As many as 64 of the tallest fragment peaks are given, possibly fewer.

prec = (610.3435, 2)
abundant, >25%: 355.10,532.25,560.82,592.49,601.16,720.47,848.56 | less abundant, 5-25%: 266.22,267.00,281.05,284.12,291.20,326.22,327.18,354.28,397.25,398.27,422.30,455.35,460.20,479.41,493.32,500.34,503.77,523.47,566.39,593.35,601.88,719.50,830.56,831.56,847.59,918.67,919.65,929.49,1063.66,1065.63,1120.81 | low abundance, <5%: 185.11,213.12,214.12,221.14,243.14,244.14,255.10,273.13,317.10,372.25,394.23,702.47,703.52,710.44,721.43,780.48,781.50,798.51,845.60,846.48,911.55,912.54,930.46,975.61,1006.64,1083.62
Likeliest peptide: VGGSAQINAMK[Label:13C(6)15N(2)]K[Label:13C(6)15N(2)] (very high)
PTMs: a heavy SILAC label on K11 and a heavy SILAC label on K12
Precursor mass error: -0.1 ppm
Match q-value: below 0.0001
Protein: ATP synthase subunit alpha (atpA, A6QIU9)
Location: 366-377
Precursor neutral mass: 1218.672 Da
Residues the ladder does not order: I7-N8
Labelled peaks:
y2 291.20
y3 422.30
y4 493.32
y6 720.47
y7 848.56
y8 919.65
y9 1006.64
y9(2+) 503.77
y10 1063.66
y10(2+) 532.25
y11 1120.81
y11(2+) 560.82
b3 214.12
b5 372.25
b6 500.34
b9 798.51
b10 929.49
b11 1065.63
y6-H2O 702.47
y6-NH3 703.52
y7-H2O 830.56
y7-NH3 831.56
y10-H2O(2+) 523.47
b5-H2O 354.28
b8-NH3 710.44
b9-H2O 780.48
b9-NH3 781.50
b10-H2O 911.55
prec-H2O(2+) 601.16
y6 isotope 721.43
b10 isotope 930.46

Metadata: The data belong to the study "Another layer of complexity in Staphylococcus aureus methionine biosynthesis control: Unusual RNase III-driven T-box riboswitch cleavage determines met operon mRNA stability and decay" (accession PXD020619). Taxon: Staphylococcus aureus subsp. aureus str. Newman. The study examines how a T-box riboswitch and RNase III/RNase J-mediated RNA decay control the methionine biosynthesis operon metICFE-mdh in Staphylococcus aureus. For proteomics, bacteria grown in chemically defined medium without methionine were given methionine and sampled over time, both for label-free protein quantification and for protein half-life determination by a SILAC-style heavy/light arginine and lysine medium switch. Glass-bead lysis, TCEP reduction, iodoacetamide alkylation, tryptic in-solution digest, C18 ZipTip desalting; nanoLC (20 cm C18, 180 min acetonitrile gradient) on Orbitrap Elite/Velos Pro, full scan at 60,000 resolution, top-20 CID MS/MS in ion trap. The sample: strain: Newman; material: cells; medium: chemically defined medium without methionine; treatment: methionine addition after methionine deprivation; dose: 10 mM methionine. Proteins were subjected to digestion with trypsin. Fragments were measured at unit resolution, so match them within 0.5 m/z.